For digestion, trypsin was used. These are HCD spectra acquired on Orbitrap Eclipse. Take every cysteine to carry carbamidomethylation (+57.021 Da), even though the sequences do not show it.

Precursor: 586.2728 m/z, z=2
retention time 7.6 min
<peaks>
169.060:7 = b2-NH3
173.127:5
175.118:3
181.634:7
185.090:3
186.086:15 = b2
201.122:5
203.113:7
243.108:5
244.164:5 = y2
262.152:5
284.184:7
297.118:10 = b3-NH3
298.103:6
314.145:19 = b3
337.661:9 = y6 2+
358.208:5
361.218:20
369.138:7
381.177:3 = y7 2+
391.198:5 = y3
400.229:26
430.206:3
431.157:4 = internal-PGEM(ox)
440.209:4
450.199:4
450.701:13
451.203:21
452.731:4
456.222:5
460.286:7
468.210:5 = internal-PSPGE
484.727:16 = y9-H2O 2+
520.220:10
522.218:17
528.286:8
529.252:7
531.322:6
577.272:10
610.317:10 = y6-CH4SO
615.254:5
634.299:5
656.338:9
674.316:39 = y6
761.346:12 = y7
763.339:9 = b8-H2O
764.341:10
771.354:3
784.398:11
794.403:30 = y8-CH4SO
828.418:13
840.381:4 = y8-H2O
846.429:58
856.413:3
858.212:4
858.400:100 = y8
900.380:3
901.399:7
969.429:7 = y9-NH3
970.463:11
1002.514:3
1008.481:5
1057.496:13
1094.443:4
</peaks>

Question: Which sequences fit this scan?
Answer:
#1 ANQPSPGEM(ox)PK	very strong, 99%
Likely also present: ISGEQQQPAGR, 2+, precursor 585.80. Ions: y1 175.118, b2 201.122, y4 400.229, y5 528.286, y7 784.398, y9 970.463, y10 1057.496